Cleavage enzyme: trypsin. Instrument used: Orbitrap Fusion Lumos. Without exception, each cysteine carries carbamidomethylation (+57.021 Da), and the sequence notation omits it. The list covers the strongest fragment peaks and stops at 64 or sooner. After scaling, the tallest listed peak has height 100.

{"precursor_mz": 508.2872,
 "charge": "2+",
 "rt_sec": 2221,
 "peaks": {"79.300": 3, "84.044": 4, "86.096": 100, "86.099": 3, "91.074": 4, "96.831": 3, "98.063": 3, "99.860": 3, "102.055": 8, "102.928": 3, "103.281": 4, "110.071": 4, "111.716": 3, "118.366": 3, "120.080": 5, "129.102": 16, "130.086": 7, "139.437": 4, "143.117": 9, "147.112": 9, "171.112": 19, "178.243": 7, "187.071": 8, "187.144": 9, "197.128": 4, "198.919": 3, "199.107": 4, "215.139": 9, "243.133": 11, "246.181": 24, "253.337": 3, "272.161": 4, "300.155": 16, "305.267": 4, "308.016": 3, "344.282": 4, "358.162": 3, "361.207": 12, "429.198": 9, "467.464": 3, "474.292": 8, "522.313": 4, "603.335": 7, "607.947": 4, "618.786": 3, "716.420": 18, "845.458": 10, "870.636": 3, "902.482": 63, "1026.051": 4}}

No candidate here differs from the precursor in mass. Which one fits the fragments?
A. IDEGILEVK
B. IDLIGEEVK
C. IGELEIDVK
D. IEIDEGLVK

IGELEIDVK, choice C.

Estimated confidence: 0.99
Ion assignments: immonium E-H2O = 84.044 | immonium L/I = 86.096 | immonium E = 102.055 | y1-H2O = 129.102 | y1-NH3 = 130.086 | a2 = 143.117 | y1 = 147.112 | b2 = 171.112 | GE internal = 187.071 | EL-CO internal = 215.139 | EL internal = 243.133 | y2 = 246.181 | a3 = 272.161 | b3 = 300.155 | EID internal = 358.162 | y3 = 361.207 | GELE internal = 429.198 | y4 = 474.292 | y5 = 603.335 | y6 = 716.420 | y7 = 845.458 | y8 = 902.482